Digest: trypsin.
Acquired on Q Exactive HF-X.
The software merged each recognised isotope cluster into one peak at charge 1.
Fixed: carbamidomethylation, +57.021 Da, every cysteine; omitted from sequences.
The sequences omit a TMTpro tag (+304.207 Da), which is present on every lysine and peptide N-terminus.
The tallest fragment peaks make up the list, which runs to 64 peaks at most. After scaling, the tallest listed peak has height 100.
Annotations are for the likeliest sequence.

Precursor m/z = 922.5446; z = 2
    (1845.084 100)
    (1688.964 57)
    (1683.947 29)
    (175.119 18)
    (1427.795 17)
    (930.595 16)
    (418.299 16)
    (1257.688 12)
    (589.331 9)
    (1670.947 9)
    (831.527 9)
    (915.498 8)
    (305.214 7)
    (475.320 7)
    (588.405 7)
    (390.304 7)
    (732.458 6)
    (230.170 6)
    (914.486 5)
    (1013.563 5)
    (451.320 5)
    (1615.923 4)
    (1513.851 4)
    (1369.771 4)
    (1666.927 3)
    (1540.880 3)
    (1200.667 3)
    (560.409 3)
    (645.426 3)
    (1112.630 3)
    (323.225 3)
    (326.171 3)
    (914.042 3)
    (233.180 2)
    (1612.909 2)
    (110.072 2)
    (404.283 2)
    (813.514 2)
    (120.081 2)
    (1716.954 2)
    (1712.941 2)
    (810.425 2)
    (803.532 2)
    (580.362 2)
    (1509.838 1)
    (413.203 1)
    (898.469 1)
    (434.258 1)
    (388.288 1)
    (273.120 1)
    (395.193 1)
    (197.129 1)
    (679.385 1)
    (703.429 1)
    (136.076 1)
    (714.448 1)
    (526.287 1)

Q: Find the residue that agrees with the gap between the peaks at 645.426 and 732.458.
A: They sit 87.032 apart, and that matches serine (S) (residue mass 87.032).

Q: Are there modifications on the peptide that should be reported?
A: The answer is no.

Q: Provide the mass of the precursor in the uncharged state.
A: 1843.075 Da. Working: subtract the proton mass 1.00728 from the m/z, then multiply by 2.

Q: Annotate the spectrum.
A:
m/z 175.119: y1+
m/z 589.331: y5+
m/z 1013.563: y9+
m/z 1112.630: y10+
m/z 1369.771: y13+
m/z 418.299: b1+
m/z 475.320: b2+
m/z 588.405: b3+
m/z 645.426: b4+
m/z 732.458: b5+
m/z 831.527: b6+
m/z 930.595: b7+
m/z 273.120: y2-NH3+
m/z 714.448: b5-H2O+
m/z 813.514: b6-H2O+
m/z 390.304: a1+
m/z 560.409: a3+
m/z 803.532: a6+
m/z 326.171: internal PVE
m/z 413.203: internal PVES
m/z 526.287: internal PVESL
m/z 305.214: tag ion

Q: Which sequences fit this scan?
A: LGLGSVVPVESLVDR
Confidence: 0.99
Other contenders: nothing close

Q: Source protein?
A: Lysine-specific demethylase (KDM3B, A0A9F2N904), residues 122 to 136.

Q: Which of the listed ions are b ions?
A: b1, b2, b3, b4, b5, b6 and b7.